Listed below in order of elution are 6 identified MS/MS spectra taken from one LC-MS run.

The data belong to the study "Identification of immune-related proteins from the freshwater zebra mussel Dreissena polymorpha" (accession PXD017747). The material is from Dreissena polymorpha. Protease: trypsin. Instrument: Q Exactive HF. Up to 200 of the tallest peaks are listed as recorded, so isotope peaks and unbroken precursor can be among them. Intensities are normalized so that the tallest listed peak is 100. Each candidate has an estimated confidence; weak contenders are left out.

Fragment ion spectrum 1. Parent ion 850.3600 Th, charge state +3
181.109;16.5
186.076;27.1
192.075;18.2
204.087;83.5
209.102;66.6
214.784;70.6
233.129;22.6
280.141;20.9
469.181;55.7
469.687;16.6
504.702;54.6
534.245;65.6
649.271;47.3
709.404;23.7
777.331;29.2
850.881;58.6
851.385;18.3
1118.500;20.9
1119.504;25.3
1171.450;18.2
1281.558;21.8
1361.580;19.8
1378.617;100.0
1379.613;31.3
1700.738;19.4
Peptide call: AHASGM[Oxidation]HDNAYPYNNLQDAC[Carbamidomethyl]AGR (0.90)
Precursor neutral mass: 2548.058 Da
Peak annotations:
181.11	a2
209.10	b2
280.14	b3
469.18	b9++
469.69	b9++ isotope
504.70	b10++
534.25	y5
649.27	y6
777.33	y7
1118.50	y10
1119.50	y10 isotope
1171.45	b11
1281.56	y11
1361.58	y12-NH3
1378.62	y12
1379.61	y12 isotope

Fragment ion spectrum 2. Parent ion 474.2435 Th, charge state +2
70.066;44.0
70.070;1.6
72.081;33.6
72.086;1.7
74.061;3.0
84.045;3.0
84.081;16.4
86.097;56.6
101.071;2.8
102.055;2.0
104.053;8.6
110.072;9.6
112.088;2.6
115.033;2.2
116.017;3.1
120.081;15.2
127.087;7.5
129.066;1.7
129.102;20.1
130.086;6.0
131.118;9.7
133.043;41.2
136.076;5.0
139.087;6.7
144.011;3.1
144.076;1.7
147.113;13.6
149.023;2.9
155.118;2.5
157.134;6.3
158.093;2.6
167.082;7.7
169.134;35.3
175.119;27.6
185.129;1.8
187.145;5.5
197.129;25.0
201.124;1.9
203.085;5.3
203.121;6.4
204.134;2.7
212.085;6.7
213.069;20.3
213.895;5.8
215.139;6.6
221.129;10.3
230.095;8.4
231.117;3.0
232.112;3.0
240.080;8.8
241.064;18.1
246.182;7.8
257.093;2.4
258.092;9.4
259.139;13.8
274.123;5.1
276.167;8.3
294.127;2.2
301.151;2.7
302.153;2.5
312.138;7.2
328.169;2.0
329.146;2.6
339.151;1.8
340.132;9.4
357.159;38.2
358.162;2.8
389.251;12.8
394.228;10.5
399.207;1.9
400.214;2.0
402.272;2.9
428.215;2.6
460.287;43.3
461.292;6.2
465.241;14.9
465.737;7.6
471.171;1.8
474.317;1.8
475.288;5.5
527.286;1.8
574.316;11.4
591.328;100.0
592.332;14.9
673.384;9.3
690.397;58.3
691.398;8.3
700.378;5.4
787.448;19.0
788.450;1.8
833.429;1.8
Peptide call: C[Carbamidomethyl]PVMAITR (0.99)
Precursor neutral mass: 946.472 Da
Peak annotations:
70.07	immonium P
72.08	immonium V
74.06	immonium T
86.10	immonium L/I
104.05	immonium M
112.09	immonium R-NH3
133.04	a1
157.13	internal AI-CO
158.09	y1-NH3
169.13	internal PV-CO
175.12	y1
185.13	internal AI
187.15	internal IT-CO
197.13	internal PV
203.09	internal MA
203.12	internal VM-CO
215.14	internal IT
230.10	a2
231.12	internal VM
240.08	b2-H2O
258.09	b2
259.14	y2-NH3
276.17	y2
302.15	internal VMA
328.17	internal PVM
339.15	b3-H2O
357.16	b3
358.16	b3 isotope
389.25	y3
394.23	y7++
399.21	internal PVMA
460.29	y4
461.29	y4 isotope
465.24	parent-H2O++
591.33	y5
592.33	y5 isotope
690.40	y6
691.40	y6 isotope
787.45	y7
788.45	y7 isotope

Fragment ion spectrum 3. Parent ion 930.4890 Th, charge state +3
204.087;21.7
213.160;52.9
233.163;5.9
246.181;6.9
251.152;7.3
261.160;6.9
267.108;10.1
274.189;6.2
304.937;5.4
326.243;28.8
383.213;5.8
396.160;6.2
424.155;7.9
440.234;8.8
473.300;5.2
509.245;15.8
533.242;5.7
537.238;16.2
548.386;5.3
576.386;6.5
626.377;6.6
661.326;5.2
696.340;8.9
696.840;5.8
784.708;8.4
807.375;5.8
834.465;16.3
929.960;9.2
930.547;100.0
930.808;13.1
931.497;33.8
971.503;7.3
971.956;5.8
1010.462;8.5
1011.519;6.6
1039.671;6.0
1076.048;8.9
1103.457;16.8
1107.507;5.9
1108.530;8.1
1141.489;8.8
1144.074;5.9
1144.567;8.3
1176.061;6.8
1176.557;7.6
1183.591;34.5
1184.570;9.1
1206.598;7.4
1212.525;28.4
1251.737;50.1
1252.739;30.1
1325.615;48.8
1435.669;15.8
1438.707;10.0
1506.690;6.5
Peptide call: LVILHEEAEDGNAM[Oxidation]PDLSRPIQVVK (0.90)
Precursor neutral mass: 2788.445 Da
Peak annotations:
213.16	b2
246.18	y2
326.24	b3
473.30	y4
576.39	b5
626.38	y11++
696.34	b13++
696.84	b13++ isotope
834.47	b7
1039.67	y9
1176.06	y21++
1176.56	y21++ isotope
1206.60	b11
1251.74	y11
1252.74	y11 isotope

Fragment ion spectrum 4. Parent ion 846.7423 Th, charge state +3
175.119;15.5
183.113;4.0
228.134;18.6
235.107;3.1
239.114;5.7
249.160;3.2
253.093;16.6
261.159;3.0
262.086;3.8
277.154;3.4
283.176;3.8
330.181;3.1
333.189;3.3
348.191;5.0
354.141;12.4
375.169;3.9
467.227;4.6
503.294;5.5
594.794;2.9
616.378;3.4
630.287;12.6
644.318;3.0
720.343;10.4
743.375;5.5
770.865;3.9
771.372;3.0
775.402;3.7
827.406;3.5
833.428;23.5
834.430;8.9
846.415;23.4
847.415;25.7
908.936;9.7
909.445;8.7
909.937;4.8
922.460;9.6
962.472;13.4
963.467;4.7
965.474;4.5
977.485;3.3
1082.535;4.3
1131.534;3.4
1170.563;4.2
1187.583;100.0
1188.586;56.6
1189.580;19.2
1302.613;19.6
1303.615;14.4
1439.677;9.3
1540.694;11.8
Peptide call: LGGM[Oxidation]SFLYITHDPQEGC[Carbamidomethyl]ITLNR (0.99)
Precursor neutral mass: 2537.205 Da
Peak annotations:
175.12	y1
228.13	b3
235.11	internal SF
239.11	internal TH
249.16	internal LY-CO
253.09	internal HD
261.16	internal FL
262.09	internal GGM[Oxidation]
277.15	internal LY
330.18	internal SFL-H2O
348.19	internal SFL
354.14	internal THD
375.17	b4
467.23	internal ITHD
503.29	y4
616.38	y5
720.34	y12++
770.87	y13++
771.37	y13++ isotope
827.41	y14++
833.43	y7
834.43	y7 isotope
908.94	y15++
909.45	y15++ isotope
962.47	y8
963.47	y8 isotope
965.47	y16++
1082.54	y18++
1170.56	y10-NH3
1187.58	y10
1188.59	y10 isotope
1189.58	y10 2nd isotope
1302.61	y11
1303.62	y11 isotope
1439.68	y12

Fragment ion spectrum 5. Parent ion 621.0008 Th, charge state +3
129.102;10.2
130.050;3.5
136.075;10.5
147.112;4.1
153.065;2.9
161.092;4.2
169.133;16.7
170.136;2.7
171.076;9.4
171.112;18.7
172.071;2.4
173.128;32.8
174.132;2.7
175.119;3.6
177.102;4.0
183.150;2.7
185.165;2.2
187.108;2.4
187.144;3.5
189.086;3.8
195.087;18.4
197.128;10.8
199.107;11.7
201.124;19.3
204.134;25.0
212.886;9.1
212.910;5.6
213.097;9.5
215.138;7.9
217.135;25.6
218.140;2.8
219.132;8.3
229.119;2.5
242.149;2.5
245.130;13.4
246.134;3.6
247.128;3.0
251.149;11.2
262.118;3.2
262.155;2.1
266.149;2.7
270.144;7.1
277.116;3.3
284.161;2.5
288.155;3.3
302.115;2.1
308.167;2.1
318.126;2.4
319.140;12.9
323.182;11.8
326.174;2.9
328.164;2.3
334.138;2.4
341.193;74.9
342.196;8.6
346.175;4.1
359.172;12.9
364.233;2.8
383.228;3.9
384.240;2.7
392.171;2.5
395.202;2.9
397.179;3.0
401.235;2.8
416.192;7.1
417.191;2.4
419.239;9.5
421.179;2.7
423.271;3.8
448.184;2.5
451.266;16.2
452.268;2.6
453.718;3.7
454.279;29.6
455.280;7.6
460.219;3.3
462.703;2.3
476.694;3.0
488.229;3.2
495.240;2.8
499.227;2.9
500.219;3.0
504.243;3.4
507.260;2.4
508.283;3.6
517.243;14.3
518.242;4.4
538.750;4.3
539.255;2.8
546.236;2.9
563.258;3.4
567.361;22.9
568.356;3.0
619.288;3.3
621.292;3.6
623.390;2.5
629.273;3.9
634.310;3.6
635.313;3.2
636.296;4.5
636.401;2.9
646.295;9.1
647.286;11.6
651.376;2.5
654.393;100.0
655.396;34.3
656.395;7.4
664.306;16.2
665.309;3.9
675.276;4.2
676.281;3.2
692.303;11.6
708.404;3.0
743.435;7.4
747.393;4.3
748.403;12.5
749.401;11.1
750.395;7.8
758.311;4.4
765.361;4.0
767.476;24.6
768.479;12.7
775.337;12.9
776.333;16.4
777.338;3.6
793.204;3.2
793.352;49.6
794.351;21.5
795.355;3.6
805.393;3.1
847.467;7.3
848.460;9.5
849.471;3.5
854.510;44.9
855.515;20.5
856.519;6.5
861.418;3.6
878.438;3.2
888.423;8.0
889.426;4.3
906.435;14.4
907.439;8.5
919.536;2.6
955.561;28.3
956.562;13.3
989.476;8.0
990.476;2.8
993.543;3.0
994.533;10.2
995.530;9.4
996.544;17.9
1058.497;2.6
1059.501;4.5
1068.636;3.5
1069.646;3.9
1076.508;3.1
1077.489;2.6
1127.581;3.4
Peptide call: TPFNGFELTSISLLHGK (0.90); or PTFNGFELTSISLLHGK (0.10)
Precursor neutral mass: 1859.981 Da
Peak annotations, assuming the first:
129.10	y1-H2O
147.11	y1
161.09	internal TS-CO
171.08	internal TS-H2O
171.11	a2
172.07	internal NG
173.13	internal SI-CO
174.13	internal SI-CO isotope
187.11	y2-NH3
187.14	internal LT-CO
189.09	internal TS
195.09	internal HG
197.13	internal LT-H2O
199.11	b2
201.12	internal SI
204.13	y2
215.14	internal LT
217.14	internal PF-CO
218.14	internal PF-CO isotope
245.13	internal PF
246.13	internal PF isotope
251.15	internal LH
262.12	internal FN
270.14	internal SIS-H2O
277.12	internal FE
288.16	internal SIS
319.14	internal FNG
323.18	y3-H2O
328.16	b3-H2O
334.14	internal GFE
341.19	y3
342.20	y3 isotope
346.18	b3
359.17	internal PFN
364.23	internal LLH
384.24	y7++
416.19	internal PFNG
419.24	y8-NH3++
448.18	internal NGFE
451.27	internal SLLH
452.27	internal SLLH isotope
454.28	y4
455.28	y4 isotope
460.22	b4
499.23	b5-H2O
500.22	b5-NH3
517.24	b5
518.24	b5 isotope
563.26	internal PFNGF
567.36	y5
646.30	b6-H2O
647.29	b6-NH3
654.39	y6
655.40	y6 isotope
656.40	y6 2nd isotope
664.31	b6
665.31	b6 isotope
692.30	internal PFNGFE
767.48	y7
768.48	y7 isotope
775.34	b7-H2O
776.33	b7-NH3
777.34	b7-NH3 isotope
793.35	b7
794.35	b7 isotope
795.36	b7 2nd isotope
854.51	y8
855.52	y8 isotope
856.52	y8 2nd isotope
878.44	a8
888.42	b8-H2O
889.43	b8-H2O isotope
906.44	b8
907.44	b8 isotope
955.56	y9
956.56	y9 isotope
989.48	b9-H2O
990.48	b9-H2O isotope
1068.64	y10
1069.65	y10 isotope
1076.51	b10-H2O
1077.49	b10-NH3

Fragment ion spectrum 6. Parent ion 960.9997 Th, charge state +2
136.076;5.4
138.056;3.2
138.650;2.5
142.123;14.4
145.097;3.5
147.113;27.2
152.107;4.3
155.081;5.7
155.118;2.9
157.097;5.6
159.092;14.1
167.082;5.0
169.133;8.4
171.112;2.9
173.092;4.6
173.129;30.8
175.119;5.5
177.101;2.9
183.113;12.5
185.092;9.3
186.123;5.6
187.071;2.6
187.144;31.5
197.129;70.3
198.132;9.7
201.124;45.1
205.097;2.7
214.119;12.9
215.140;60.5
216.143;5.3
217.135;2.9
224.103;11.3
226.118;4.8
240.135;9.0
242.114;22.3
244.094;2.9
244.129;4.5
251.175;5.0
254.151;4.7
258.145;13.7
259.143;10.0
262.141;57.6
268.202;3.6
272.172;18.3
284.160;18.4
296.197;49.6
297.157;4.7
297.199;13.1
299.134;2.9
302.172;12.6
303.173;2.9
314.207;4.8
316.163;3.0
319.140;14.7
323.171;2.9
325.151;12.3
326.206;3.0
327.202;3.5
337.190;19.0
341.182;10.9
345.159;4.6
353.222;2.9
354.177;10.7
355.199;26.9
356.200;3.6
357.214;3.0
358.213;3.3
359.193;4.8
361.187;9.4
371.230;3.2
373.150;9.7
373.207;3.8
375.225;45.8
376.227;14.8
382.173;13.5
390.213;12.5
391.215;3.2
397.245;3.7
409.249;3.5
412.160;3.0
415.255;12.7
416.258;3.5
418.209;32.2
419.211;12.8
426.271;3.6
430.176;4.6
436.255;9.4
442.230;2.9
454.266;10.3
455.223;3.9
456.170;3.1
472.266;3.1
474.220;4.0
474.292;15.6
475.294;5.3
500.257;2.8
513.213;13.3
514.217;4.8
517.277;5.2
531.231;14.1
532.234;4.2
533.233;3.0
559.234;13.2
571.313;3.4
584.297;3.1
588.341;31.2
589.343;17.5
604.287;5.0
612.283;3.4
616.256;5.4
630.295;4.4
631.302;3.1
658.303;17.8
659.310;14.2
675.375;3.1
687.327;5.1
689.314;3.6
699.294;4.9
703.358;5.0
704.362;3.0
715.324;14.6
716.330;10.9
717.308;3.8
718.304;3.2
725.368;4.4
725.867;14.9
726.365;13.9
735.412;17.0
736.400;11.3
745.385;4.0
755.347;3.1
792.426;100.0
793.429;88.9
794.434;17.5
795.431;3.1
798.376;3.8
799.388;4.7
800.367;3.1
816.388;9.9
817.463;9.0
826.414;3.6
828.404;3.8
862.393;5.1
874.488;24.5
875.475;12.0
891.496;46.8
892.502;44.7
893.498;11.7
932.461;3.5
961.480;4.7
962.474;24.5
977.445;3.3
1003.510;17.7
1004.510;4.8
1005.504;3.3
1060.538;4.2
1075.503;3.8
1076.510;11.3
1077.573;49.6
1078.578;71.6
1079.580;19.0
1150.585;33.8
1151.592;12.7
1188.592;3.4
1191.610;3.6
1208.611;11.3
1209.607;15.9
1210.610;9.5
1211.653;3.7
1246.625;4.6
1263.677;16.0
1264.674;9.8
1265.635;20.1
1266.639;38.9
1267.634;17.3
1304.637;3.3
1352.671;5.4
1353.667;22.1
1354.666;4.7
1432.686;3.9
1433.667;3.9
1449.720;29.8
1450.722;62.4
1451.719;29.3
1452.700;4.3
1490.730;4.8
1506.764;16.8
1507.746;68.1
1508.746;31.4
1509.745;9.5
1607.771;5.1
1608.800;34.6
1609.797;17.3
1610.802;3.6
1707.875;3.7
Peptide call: LTVTGPSGMWVGFNVIDK (0.99)
Precursor neutral mass: 1919.985 Da
Peak annotations:
147.11	y1
155.08	internal GP
157.10	internal VG
159.09	immonium W
167.08	internal PS-H2O
173.13	internal TV-CO
183.11	internal TV-H2O
185.09	internal PS
186.12	internal NV-CO
187.14	a2
197.13	b2-H2O
198.13	b2-H2O isotope
201.12	internal TV
205.10	internal GF
214.12	internal NV
215.14	b2
216.14	b2 isotope
224.10	internal GPS-H2O
240.14	internal VTG-H2O
242.11	internal GPS
244.13	y2-H2O
258.15	internal VTG
262.14	y2
284.16	internal TVT-H2O
296.20	b3-H2O
297.20	b3-H2O isotope
299.13	internal GPSG
302.17	internal TVT
303.17	internal TVT isotope
314.21	b3
319.14	internal GFN
327.20	internal NVI
355.20	internal VTGP
356.20	internal VTGP isotope
357.21	y3-H2O
359.19	internal TVTG
361.19	internal FNV
375.23	y3
376.23	y3 isotope
397.25	b4-H2O
415.26	b4
416.26	b4 isotope
418.21	internal VGFN
419.21	internal VGFN isotope
442.23	internal NVID
454.27	b5-H2O
474.22	internal GMWV
474.29	y4
475.29	y4 isotope
559.23	internal PSGMW
571.31	y5-NH3
588.34	y5
589.34	y5 isotope
658.30	internal PSGMWV
659.31	internal PSGMWV isotope
725.37	y13++
735.41	y6
792.43	y7
793.43	y7 isotope
794.43	y7 2nd isotope
795.43	y7 3rd isotope
826.41	b9-H2O
891.50	y8
892.50	y8 isotope
893.50	y8 2nd isotope
1060.54	y9-NH3
1077.57	y9
1208.61	y10
1209.61	y10 isotope
1210.61	y10 2nd isotope
1265.64	y11
1352.67	y12
1432.69	y13-NH3
1449.72	y13
1506.76	y14
1607.77	y15